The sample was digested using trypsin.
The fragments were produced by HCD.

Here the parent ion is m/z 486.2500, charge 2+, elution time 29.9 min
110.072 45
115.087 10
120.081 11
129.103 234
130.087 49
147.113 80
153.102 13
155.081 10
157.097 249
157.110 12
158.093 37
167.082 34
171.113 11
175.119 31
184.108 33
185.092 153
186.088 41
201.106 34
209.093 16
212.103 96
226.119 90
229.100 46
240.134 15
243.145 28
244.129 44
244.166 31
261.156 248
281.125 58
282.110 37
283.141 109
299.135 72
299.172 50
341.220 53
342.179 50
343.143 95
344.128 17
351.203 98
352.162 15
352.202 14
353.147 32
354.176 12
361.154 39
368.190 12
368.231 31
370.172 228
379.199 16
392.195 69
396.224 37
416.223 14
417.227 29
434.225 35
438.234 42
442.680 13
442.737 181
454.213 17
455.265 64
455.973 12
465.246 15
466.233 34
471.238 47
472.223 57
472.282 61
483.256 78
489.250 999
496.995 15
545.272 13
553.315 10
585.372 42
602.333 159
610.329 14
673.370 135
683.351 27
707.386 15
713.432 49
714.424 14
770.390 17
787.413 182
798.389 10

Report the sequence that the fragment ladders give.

Precursor (2+) at m/z 486.2500: neutral mass 970.485 Da.

y series, C-terminal residue first, counted from water plus a proton (19.018):
y1 147.113: +128.095 = K
y2 261.156: +114.043 = N
y3 392.195: +131.039 = M
y4 489.250: +97.055 = P
y5 602.333: +113.083 = L/I
y6 673.370: +71.037 = A
y7 787.413: +114.043 = N
Difference between MH+ and the last y ion: 184.08 = a gap that could be P + S

b series, N-terminal end first, starting from the mass of a proton (1.007):
b2 185.092: +184.085 = a gap that could be P + S
b3 299.135: +114.043 = N
b4 370.172: +71.037 = A
b5 483.256: +113.084 = L/I

Combined: {184.085}NALPMNK. These steps give only the mass of each gap. Any L could be I.

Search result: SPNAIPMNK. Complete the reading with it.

184.085 = SP (calculated 184.085)
Calculated mass 970.491 Da; observed 970.485 Da.

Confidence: high, 90%
Peaks accounted for:
ion	m/z
y1-H2O	129.103
y1-NH3	130.087
y1	147.113
a2	157.097
internal NA-CO	158.093
b2-H2O	167.082
internal PN-CO	184.108
b2	185.092
internal NA	186.088
internal PM-CO	201.106
internal PN	212.103
internal PM	229.100
y2-H2O	243.145
y2-NH3	244.129
y2	261.156
b3-H2O	281.125
b3-NH3	282.110
internal PNA	283.141
b3	299.135
internal NAI	299.172
a4	342.179
internal PMN	343.143
b4-H2O	352.162
b4-NH3	353.147
b4	370.172
y3	392.195
internal PNAI	396.224
y8-NH3^2	434.225
y8^2	442.737
a5	455.265
b5-H2O	465.246
b5-NH3	466.233
y4-H2O	471.238
y4-NH3	472.223
b5	483.256
y4	489.250
y5	602.333
y6	673.370
y7-NH3	770.390
y7	787.413